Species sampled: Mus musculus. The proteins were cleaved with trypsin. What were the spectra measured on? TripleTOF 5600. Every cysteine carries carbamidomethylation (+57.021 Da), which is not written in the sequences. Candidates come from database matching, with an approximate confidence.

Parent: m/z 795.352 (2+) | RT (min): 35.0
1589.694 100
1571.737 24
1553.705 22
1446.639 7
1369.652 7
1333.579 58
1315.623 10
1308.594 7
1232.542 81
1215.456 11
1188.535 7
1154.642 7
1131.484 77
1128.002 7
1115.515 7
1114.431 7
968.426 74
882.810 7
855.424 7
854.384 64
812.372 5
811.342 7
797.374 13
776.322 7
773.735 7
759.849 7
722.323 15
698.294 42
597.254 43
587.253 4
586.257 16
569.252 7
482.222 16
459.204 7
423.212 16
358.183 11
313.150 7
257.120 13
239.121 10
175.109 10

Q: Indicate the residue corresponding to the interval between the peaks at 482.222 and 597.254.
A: The residue mass of aspartate (D) is 115.027, which matches the gap of 115.032.

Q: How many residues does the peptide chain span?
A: Residue count: 14.

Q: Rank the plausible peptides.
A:
#1 AGQTTYNGVTDCFR 99%

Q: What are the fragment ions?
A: y3 482.222, y4 597.254, y5 698.294, y6 797.374, y7 854.384, y8 968.426, y9 1131.484, y10 1232.542, y11 1333.579, y13^2 759.849, b3 257.120, y12-H2O^2 722.323, b8-NH3 776.322, precursor 1589.694

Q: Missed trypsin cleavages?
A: Zero.

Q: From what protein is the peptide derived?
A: Electrogenic aspartate/glutamate antiporter SLC25A13, mitochondrial (Slc25a13, Q9QXX4), residues 555 to 568.